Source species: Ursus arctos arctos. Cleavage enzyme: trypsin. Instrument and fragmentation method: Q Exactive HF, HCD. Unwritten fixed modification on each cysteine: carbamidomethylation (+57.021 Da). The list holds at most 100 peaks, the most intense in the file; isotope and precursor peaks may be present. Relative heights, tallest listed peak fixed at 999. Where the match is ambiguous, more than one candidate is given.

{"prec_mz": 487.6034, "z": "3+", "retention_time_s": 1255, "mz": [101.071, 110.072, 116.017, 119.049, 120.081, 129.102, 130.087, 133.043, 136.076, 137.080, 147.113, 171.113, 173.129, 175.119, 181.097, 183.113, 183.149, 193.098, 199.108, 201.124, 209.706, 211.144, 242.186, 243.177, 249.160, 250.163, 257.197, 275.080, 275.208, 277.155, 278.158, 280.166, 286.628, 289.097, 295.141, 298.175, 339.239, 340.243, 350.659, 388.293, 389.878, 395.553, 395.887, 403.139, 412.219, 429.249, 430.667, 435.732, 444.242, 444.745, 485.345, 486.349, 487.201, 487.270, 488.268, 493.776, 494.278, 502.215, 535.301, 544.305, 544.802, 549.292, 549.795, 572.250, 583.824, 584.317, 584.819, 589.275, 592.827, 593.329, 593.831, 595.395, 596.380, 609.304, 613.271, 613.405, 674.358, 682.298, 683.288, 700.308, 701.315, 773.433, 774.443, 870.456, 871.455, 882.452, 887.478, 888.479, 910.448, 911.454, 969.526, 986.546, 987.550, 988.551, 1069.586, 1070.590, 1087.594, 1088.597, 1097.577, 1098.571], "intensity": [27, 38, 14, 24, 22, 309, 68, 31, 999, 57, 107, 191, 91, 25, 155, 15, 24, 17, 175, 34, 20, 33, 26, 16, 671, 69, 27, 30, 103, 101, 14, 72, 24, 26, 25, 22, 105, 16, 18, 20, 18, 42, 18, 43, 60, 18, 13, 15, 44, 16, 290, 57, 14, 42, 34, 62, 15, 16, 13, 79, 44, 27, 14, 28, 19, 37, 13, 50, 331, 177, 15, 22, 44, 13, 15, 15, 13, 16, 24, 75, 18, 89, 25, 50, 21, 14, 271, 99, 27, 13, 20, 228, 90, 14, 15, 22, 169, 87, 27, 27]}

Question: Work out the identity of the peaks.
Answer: 147.11 -> y1 | 275.21 -> y2 | 388.29 -> y3 | 485.35 -> y4 | 243.18 -> y4++ | 613.41 -> y5 | 773.43 -> y6 | 887.48 -> y7 | 444.24 -> y7++ | 986.55 -> y8 | 493.78 -> y8++ | 1087.59 -> y9 | 544.31 -> y9++ | 592.83 -> y10++ | 395.55 -> y10+++ | 674.36 -> y11++ | 277.16 -> b2 | 129.10 -> y1-H2O | 130.09 -> y1-NH3 | 257.20 -> y2-H2O | 596.38 -> y5-NH3 | 870.46 -> y7-NH3 | 435.73 -> y7-NH3++ | 969.53 -> y8-NH3 | 1069.59 -> y9-H2O | 535.30 -> y9-H2O++ | 583.82 -> y10-H2O++ | 584.32 -> y10-NH3++ | 249.16 -> a2 | 171.11 -> PT-CO internal | 173.13 -> TV-CO internal | 181.10 -> PT-H2O internal | 183.11 -> TV-H2O internal | 183.15 -> PL-CO internal | 199.11 -> PT internal | 201.12 -> TV internal | 211.14 -> PL internal | 242.19 -> LK internal | 275.08 -> NC internal | 280.17 -> PTV-H2O internal | 289.10 -> CQ internal | 298.18 -> PTV internal | 339.24 -> PLK internal | 403.14 -> NCQ internal | 412.22 -> PTVN internal | 572.25 -> PTVNC internal | 700.31 -> PTVNCQ internal | 101.07 -> imm. Q | 133.04 -> imm. C(cam) | 136.08 -> imm. Y | 137.08 -> imm. Y iso1 | 250.16 -> a2 iso1 | 278.16 -> b2 iso1 | 340.24 -> PLK internal iso1 | 395.89 -> y10+++ iso1 | 444.75 -> y7++ iso1 | 486.35 -> y4 iso1 | 494.28 -> y8++ iso1 | 544.80 -> y9++ iso1 | 584.82 -> y10-NH3++ iso1 | 593.33 -> y10++ iso1 | 593.83 -> y10++ iso2 | 701.32 -> PTVNCQ internal iso1 | 774.44 -> y6 iso1 | 871.46 -> y7-NH3 iso1 | 888.48 -> y7 iso1 | 987.55 -> y8 iso1 | 988.55 -> y8 iso2 | 1088.60 -> y9 iso1

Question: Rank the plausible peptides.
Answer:
- IYPTVNCQPLKK | 0.99